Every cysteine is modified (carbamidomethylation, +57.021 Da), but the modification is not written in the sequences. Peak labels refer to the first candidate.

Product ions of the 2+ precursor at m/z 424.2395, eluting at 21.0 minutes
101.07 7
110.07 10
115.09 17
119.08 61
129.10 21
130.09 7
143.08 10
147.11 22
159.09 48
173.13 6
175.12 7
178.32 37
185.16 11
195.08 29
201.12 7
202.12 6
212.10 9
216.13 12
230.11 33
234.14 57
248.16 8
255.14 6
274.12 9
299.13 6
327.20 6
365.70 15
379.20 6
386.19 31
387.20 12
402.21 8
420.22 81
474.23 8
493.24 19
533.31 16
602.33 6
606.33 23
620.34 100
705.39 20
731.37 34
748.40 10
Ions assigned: y1 +K at 147.11 | y2 +T at 248.16 | y3 +M at 379.20 | y4 +N at 493.24 | y5 +I at 606.33 | y6 +V at 705.39 | b2 +AA at 143.08 | y1-H2O at 129.10 | y1-NH3 at 130.09 | a2 at 115.09
Likeliest peptide: AAVINMTK
Confidence: confident
PTMs: none | Monoisotopic mass: 846.4633 Da | Error: +1.3 ppm | Backbone bonds with an ion: 6 of 7 | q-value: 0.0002
Probably co-isolated: TQSIWSK (2+), giving b2 at 230.11 | y2 at 234.14 | y3 at 420.22 | y4 at 533.31 | y5 at 620.34 | y6 at 748.40

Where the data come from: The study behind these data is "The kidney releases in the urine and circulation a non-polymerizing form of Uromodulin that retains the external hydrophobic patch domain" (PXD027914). Sample conditions: organism: Homo sapiens; method: Orbitrap Fusion Lumos, trypsin digest, EThcD. enzyme=trypsin. Fragmented using HCD.